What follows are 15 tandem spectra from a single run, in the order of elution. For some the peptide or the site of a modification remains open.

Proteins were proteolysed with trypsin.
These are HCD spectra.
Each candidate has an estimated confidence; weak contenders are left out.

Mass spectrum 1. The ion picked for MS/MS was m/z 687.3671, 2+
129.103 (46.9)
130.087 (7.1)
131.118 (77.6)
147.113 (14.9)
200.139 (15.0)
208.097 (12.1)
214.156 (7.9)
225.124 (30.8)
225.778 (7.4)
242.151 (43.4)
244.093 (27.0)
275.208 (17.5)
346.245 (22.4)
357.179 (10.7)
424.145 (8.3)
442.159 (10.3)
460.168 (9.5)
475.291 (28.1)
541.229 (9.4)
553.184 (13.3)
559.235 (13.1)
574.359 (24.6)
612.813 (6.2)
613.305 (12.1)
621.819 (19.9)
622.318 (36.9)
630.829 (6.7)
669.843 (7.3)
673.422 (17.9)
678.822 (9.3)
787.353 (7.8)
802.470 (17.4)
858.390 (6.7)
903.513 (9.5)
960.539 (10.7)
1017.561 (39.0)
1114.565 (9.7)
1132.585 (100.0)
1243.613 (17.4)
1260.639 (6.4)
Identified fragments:
147.113 → y1
275.208 → y2
346.245 → y3
475.291 → y4
574.359 → y5
673.422 → y6
802.470 → y7
903.513 → y8
960.539 → y9
1017.561 → y10
1132.585 → y11
1260.639 → y12
630.829 → y12^2+
242.151 → b2
357.179 → b3
129.103 → y1-H2O
130.087 → y1-NH3
1114.565 → y11-H2O
1243.613 → y12-NH3
621.819 → y12-H2O^2+
622.318 → y12-NH3^2+
225.124 → b2-NH3
214.156 → a2
200.139 → int(AK)
244.093 → int(QD)
Rank 1: IQDGGTEVVEAKK
Confidence in the match: near certain
Bond coverage: 12 of 12

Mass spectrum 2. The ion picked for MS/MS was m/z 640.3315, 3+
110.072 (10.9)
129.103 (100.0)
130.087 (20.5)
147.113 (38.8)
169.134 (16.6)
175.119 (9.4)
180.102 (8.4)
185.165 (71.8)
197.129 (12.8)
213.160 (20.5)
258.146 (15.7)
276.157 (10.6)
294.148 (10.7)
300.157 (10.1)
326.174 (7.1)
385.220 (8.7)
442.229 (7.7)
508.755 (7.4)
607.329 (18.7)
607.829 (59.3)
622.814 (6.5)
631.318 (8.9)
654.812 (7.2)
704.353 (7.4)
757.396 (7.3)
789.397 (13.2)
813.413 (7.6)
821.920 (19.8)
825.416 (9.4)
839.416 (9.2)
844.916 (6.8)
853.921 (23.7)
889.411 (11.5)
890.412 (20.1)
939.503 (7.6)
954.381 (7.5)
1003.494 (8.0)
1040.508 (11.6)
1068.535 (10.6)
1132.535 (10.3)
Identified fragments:
147.113 → y1
294.148 → y2
654.812 → y11^2+
704.353 → y12^2+
789.397 → y14^2+
853.921 → y15^2+
213.160 → b2
129.103 → y1-H2O
130.087 → y1-NH3
442.229 → y4-CH4SO
622.814 → y11-CH4SO^2+
757.396 → y14-CH4SO^2+
821.920 → y15-CH4SO^2+
844.916 → y15-H2O^2+
185.165 → a2
300.157 → int(EGL)
110.072 → immonium H
Rank 1: LVEGLVLDHGSRHPDM(+15.99)K
Confidence in the match: very likely
Bond coverage: 6 of 16

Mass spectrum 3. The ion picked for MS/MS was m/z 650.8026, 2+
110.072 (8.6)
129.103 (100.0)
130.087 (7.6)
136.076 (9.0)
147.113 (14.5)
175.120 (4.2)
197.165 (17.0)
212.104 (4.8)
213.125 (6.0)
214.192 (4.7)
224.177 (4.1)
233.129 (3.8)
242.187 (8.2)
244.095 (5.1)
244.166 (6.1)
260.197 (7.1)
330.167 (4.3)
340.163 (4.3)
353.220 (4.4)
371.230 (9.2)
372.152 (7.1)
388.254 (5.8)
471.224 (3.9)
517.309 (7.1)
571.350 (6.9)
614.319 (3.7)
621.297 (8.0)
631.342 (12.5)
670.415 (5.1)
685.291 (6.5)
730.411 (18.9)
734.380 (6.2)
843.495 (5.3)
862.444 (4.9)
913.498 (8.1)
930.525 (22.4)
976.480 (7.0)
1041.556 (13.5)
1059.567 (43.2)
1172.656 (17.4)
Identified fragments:
175.120 → y1
685.291 → y5
621.297 → y5-CH4SO
734.380 → y6-CH4SO
862.444 → y7-CH4SO
976.480 → y8-CH4SO
233.129 → a2
136.076 → immonium Y
Rank 1: YPNQIYEAM(+15.99)R
Confidence in the match: toss-up
Alternatives: QDENNNNNPLK picked at isotope +1 - long shot
More than one sequence is compatible with the scan.
Likely co-fragmented peptide: KIESIVNEQIK, charge 2, m/z 650.88; its peaks: y1 147.113, b2 242.187, y2 260.197, b3 371.230, y3 388.254, y5 631.342, b6 670.415, y6 730.411, y7 843.495, b8 913.498, y8 930.525, b9 1041.556, y9 1059.567, y10 1172.656

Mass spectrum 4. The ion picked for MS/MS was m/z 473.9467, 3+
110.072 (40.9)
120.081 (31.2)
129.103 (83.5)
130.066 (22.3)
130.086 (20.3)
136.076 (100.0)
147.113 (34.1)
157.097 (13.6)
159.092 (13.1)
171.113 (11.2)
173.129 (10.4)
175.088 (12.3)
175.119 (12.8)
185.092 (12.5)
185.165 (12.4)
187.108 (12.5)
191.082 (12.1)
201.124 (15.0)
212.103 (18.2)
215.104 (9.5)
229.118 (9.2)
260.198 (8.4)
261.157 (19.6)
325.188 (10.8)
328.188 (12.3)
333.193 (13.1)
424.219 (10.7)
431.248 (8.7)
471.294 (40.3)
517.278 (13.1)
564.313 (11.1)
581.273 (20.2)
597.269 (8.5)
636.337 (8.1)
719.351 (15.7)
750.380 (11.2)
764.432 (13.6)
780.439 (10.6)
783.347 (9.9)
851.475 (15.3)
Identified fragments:
147.113 → y1
260.198 → y2
471.294 → y4
780.439 → y7
851.475 → y8
129.103 → y1-H2O
130.086 → y1-NH3
325.188 → int(PNL)
328.188 → int(LDV)
110.072 → immonium H
Rank 1: KLDVLAATHPNLK
Confidence in the match: very likely
Bond coverage: 5 of 12

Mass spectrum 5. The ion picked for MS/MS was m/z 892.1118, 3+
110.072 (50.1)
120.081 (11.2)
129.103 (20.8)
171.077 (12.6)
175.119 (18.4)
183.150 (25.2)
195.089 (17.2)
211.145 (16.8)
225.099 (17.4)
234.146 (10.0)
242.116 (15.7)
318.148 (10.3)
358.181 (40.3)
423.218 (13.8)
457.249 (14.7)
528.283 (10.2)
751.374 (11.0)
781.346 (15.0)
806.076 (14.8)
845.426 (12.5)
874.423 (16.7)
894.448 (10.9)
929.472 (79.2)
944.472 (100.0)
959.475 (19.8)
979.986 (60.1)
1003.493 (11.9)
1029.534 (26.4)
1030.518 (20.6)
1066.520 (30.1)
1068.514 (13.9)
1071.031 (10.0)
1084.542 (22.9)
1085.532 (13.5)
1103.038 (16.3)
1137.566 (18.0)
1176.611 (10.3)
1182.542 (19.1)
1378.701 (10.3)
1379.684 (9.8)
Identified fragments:
175.119 → y1
929.472 → y9
1066.520 → y10
1137.566 → y11
1378.701 → y13
845.426 → y16^2+
944.472 → y18^2+
979.986 → y19^2+
1029.534 → y20^2+
1103.038 → y21^2+
171.077 → b2-H2O
242.116 → b3-H2O
183.150 → int(PI-CO)
211.145 → int(PI)
225.099 → int(SH)
318.148 → int(M(+15.99)VA)
358.181 → int(PIM(+15.99))
457.249 → int(PIM(+15.99)V)
528.283 → int(PIM(+15.99)VA)
110.072 → immonium H
Rank 1: TSAPIM(+15.99)VAPTSSHQLAHPEGEVATAR
Confidence in the match: very likely
Bond coverage: 10 of 25

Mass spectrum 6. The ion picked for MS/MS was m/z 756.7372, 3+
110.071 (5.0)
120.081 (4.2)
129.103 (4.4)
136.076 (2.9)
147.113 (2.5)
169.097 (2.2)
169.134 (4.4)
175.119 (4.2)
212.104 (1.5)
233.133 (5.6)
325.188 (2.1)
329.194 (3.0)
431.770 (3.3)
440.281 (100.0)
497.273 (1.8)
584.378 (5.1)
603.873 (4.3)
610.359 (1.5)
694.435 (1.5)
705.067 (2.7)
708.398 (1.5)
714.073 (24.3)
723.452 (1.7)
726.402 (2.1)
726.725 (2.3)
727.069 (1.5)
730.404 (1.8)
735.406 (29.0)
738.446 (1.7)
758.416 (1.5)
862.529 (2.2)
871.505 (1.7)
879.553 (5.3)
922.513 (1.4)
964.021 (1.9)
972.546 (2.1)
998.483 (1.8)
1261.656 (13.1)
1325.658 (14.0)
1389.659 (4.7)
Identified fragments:
175.119 → y1
329.194 → y3
879.553 → y8
440.281 → y8^2+
603.873 → y11^2+
1389.659 → b12
694.435 → y6-NH3
862.529 → y8-NH3
431.770 → y8-NH3^2+
922.513 → y17-NH3^2+
1325.658 → b12-CH4SO
233.133 → a2
735.406 → precursor-CH4SO^3+
169.097 → int(PA)
Rank 1: M(+15.99)IM(+15.99)ATNRPDVLDPALLRPGR
Confidence in the match: toss-up

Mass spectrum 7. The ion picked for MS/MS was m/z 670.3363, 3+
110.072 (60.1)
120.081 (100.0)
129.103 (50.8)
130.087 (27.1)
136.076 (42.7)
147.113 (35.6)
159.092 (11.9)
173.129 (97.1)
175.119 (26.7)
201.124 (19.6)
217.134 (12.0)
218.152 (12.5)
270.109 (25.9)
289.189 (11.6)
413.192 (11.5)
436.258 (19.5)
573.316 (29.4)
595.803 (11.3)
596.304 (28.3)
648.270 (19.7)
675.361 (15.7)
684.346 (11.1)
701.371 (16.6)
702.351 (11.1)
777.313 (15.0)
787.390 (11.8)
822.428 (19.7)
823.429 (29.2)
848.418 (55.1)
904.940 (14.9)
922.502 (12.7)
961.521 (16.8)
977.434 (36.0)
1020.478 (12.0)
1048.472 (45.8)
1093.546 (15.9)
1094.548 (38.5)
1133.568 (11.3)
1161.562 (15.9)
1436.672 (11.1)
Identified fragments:
147.113 → y1
218.152 → y2
289.189 → y3
436.258 → y4
573.316 → y5
701.371 → y6
961.521 → y8
904.940 → y16^2+
201.124 → b2
977.434 → b9
1048.472 → b10
1161.562 → b11
1436.672 → b13
129.103 → y1-H2O
130.087 → y1-NH3
684.346 → y6-NH3
173.129 → a2
1020.478 → a10
1133.568 → a11
413.192 → int(FQH)
110.072 → immonium H
120.081 → immonium F
Rank 1: SLGGRDFDEALFQHFAAK
Confidence in the match: near certain
Bond coverage: 10 of 17

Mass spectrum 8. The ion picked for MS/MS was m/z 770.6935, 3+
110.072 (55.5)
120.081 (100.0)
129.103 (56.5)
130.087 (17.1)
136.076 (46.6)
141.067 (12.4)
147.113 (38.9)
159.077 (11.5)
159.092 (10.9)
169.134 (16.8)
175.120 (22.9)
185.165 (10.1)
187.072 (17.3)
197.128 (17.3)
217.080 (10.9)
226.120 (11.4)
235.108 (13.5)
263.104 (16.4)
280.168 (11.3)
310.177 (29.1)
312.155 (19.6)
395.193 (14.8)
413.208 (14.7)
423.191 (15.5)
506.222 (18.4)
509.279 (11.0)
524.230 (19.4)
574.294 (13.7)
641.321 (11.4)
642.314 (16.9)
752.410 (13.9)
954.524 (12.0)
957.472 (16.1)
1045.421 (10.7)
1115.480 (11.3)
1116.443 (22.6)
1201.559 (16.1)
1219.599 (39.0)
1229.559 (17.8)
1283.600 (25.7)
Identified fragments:
175.120 → y1
1283.600 → y11
187.072 → b2
1219.599 → y11-CH4SO
159.077 → a2
110.072 → immonium H
120.081 → immonium F
Rank 1: ADFDATVGIHPTSAEEFVTM(+15.99)R
Confidence in the match: toss-up

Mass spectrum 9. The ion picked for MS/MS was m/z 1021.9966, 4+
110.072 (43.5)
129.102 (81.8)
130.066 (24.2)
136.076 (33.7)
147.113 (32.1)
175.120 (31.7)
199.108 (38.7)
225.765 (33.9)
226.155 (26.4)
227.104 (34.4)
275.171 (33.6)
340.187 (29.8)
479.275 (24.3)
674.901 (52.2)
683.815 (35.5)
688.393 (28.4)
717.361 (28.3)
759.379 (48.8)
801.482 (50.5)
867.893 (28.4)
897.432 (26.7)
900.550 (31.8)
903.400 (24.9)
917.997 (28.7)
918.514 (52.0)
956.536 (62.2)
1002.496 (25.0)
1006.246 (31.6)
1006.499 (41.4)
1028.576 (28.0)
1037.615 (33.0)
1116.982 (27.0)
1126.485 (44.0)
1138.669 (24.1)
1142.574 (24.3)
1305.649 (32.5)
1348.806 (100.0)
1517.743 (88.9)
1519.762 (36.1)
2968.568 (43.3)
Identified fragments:
147.113 → y1
275.171 → y3
688.393 → y7
801.482 → y8
900.550 → y9
1037.615 → y10
1138.669 → y11
1348.806 → y13
674.901 → y13^2+
917.997 → y17^2+
226.155 → b2
897.432 → b9
683.815 → b13^2+
129.102 → y1-H2O
1116.982 → b21-H2O^2+
340.187 → int(PEL)
110.072 → immonium H
136.076 → immonium Y
Rank 1: KPEEIGAGDQGHM(+15.99)FGYATDETPELM(+15.99)PLTHVLATQLGAK
Confidence in the match: very likely
Bond coverage: 12 of 37

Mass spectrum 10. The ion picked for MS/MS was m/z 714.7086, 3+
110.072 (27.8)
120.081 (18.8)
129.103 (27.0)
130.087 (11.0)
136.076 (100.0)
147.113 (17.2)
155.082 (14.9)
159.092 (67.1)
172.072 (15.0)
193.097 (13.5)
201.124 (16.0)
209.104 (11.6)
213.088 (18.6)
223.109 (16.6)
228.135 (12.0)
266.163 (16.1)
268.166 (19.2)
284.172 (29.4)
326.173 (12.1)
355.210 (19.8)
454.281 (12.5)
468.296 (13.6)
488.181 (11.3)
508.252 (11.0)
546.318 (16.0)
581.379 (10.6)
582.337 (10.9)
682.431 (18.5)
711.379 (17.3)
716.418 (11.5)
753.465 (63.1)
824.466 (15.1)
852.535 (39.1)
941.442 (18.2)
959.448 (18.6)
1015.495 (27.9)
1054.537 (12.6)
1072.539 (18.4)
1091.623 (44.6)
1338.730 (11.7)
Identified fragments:
147.113 → y1
454.281 → y4
582.337 → y6
711.379 → y7
824.466 → y8
1091.623 → y11
546.318 → y11^2+
129.103 → y1-H2O
130.087 → y1-NH3
223.109 → a2
268.166 → int(LPG)
326.173 → int(DLP)
110.072 → immonium H
136.076 → immonium Y
Rank 1: YSSEATLADLPGLIEGAHLGK
Confidence in the match: very likely
Bond coverage: 6 of 20
Likely co-fragmented peptide: EM(+15.99)QTKPDLIIGNYSDGNLVATLLAHK, charge 4, m/z 715.12; its peaks: y2 284.172, y3 355.210, y4 468.296, y5 581.379, y6 682.431, y7 753.465, y8 852.535, b8 959.448, b9 1072.539

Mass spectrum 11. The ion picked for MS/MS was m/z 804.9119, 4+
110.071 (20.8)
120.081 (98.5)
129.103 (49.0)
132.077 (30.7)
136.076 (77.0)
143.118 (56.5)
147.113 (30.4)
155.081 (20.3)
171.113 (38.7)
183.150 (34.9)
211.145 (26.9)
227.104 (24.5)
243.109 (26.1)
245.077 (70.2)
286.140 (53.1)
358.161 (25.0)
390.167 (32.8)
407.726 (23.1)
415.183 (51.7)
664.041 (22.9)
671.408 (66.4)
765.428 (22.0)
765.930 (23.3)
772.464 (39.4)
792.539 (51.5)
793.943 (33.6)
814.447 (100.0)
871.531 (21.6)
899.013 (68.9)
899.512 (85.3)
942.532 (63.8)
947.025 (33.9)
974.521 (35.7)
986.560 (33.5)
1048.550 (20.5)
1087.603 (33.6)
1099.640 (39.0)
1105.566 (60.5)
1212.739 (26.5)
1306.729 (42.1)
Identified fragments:
147.113 → y1
1306.729 → y12
947.025 → y18^2+
664.041 → y19^3+
243.109 → b2
129.103 → y1-H2O
390.167 → int(PEY)
110.071 → immonium H
120.081 → immonium F
136.076 → immonium Y
Rank 1: NQPEYIFYDGPPFATGLPHYGHILAGTIK
Confidence in the match: toss-up
Likely co-fragmented peptide: GLDEISPLGPGYILDVTPGKIEK, charge 3, m/z 804.44; its peaks: b2 171.113, b3 286.140, b4 415.183, y6 671.408, y8 871.531, y9 986.560, y10 1099.640

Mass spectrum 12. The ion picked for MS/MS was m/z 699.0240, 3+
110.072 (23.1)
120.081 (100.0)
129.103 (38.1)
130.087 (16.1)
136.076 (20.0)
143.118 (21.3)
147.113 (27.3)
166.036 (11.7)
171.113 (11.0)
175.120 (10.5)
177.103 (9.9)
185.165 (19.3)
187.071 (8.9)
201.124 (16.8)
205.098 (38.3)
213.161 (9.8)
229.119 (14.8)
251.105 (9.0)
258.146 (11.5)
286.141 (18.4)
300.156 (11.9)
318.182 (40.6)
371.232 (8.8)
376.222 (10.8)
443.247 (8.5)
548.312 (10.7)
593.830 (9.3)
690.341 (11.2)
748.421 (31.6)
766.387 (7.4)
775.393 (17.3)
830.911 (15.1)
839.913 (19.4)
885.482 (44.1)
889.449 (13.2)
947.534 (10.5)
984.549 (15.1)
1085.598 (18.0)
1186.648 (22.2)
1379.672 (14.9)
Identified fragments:
147.113 → y1
376.222 → y3
1379.672 → y12
690.341 → y12^2+
775.393 → y14^2+
839.913 → y15^2+
889.449 → y16^2+
205.098 → b2
318.182 → b3
129.103 → y1-H2O
130.087 → y1-NH3
258.146 → y2-NH3
766.387 → y14-H2O^2+
830.911 → y15-H2O^2+
177.103 → a2
143.118 → int(GI-CO)
171.113 → int(GI)
185.165 → int(IV-CO)
187.071 → int(EG)
201.124 → int(TV)
213.161 → int(IV)
229.119 → int(VE)
286.141 → int(VEG)
300.156 → int(EGL)
110.072 → immonium H
120.081 → immonium F
Rank 1: FGIVEGLM(+15.99)TTVHAM(+15.99)TVTQK
Confidence in the match: very likely
Bond coverage: 7 of 18

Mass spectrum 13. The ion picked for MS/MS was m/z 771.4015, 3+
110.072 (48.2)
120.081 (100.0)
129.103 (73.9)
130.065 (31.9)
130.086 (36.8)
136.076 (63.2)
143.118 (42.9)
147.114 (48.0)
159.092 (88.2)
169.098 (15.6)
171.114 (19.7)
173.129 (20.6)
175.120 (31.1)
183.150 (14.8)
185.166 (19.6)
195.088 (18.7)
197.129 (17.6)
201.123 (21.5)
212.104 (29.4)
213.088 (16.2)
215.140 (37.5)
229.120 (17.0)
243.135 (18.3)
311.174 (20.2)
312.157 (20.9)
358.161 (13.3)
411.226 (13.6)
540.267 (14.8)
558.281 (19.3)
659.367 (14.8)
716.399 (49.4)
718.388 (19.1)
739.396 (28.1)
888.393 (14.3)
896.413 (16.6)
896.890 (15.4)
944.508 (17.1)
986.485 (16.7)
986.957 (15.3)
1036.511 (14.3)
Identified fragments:
147.114 → y1
716.399 → y7
944.508 → y9
558.281 → b5
129.103 → y1-H2O
130.086 → y1-NH3
213.088 → b2-H2O
312.157 → b3-H2O
411.226 → b4-H2O
540.267 → b5-H2O
311.174 → int(VPN)
159.092 → immonium W
Rank 1: ETVVEVPNVSWQDIGGLENVK
Confidence in the match: very likely
Bond coverage: 4 of 20

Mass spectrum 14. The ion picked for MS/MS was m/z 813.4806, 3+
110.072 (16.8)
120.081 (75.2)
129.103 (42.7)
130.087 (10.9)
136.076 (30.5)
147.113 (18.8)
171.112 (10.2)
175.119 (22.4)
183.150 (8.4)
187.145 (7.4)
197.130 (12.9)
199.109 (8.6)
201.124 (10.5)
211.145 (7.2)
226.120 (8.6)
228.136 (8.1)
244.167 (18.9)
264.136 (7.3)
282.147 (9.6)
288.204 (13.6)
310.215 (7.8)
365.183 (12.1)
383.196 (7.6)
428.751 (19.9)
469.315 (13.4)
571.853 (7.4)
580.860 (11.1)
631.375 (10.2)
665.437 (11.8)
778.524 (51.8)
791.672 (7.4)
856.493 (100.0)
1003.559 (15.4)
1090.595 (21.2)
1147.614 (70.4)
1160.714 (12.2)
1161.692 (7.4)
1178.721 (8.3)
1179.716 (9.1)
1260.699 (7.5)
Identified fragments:
175.119 → y1
288.204 → y2
631.375 → y5
856.493 → y7
428.751 → y7^2+
1003.559 → y8
1090.595 → y9
1147.614 → y10
1260.699 → y11
469.315 → b4
665.437 → b6
778.524 → b7
1178.721 → b11
1160.714 → b11-H2O
1161.692 → b11-NH3
580.860 → b11-H2O^2+
171.112 → int(IG)
183.150 → int(LP-CO)
197.130 → int(PV)
199.109 → int(PT)
211.145 → int(LP)
226.120 → int(PQ)
228.136 → int(LN)
310.215 → int(LPV)
120.081 → immonium F
1179.716 → b11 isotope
Rank 1: KLNLPVLPTTTIGSFPQTLELR
Confidence in the match: very likely
Bond coverage: 11 of 21

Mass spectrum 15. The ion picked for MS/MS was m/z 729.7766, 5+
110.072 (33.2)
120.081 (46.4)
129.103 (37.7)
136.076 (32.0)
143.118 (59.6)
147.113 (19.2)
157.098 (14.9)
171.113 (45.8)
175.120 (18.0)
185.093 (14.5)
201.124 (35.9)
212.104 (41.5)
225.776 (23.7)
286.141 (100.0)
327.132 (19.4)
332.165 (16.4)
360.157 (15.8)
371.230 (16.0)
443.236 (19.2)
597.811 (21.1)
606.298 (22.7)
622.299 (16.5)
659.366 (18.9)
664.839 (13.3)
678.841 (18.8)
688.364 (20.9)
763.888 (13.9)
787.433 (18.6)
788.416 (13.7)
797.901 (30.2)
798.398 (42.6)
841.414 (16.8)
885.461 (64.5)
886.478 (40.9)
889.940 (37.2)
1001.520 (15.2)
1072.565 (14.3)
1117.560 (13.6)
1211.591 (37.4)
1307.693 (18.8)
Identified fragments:
147.113 → y1
688.364 → y6
787.433 → y7
1001.520 → y9
1072.565 → y10
797.901 → y14^2+
841.414 → y15^2+
889.940 → y16^2+
332.165 → b3
622.299 → b12^2+
678.841 → b13^2+
763.888 → b15^2+
129.103 → y1-H2O
286.141 → int(ADV)
360.157 → int(PFD)
371.230 → int(ISGL)
110.072 → immonium H
120.081 → immonium F
136.076 → immonium Y
798.398 → y14^2+ isotope
Rank 1: AIM(+15.99)LADM(+15.99)AHISGLVAAGVIPSPFDYADVVTTTTHK
Confidence in the match: very likely
Bond coverage: 12 of 34